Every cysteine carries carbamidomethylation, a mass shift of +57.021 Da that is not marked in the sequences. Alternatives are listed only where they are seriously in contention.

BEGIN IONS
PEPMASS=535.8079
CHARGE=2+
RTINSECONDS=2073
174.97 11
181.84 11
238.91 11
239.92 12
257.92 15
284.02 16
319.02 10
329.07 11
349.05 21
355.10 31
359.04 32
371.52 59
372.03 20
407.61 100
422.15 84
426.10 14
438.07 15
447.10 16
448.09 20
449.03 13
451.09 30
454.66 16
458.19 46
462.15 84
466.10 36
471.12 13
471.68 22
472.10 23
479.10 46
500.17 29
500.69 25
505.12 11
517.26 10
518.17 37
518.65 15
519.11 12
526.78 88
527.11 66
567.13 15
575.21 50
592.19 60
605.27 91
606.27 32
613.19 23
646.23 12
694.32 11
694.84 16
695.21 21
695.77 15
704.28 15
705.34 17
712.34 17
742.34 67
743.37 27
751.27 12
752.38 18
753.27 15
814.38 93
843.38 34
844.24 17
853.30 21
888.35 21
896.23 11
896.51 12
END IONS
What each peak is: 174.97 -> y1, 329.07 -> b4, 359.04 -> y3, 422.15 -> y7 2+, 448.09 -> b5-H2O, 458.19 -> y4, 466.10 -> b5, 471.68 -> y8 2+, 500.17 -> y9 2+, 526.78 -> prec-H2O 2+, 605.27 -> y5, 606.27 -> y5 isotope, 613.19 -> b6, 694.32 -> b7-H2O, 712.34 -> b7, 742.34 -> y6, 743.37 -> y6 isotope, 843.38 -> y7, 844.24 -> y7 isotope, 896.51 -> b9
Suggested sequence: AGVTHFVALR - 99%
Theoretical neutral mass: 1069.6033 Da
Precursor error: -1.9 ppm
Explained intensity: 38%
Bond coverage: 8 of 9
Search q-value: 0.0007
Measured neutral mass: 1069.601 Da
Order not shown by the fragments: A8-L9

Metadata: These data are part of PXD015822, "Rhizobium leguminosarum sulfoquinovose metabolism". The sample was obtained from Rhizobium cf. leguminosarum. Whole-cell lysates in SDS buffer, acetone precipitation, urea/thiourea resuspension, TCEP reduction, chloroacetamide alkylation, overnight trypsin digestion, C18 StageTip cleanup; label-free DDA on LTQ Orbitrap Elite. Experimental condition: material: whole cell lysate; treatment: sulfoquinovose. The digest was prepared with trypsin. Measured on LTQ Orbitrap Elite (CID). Fragment tolerance: 0.5 m/z.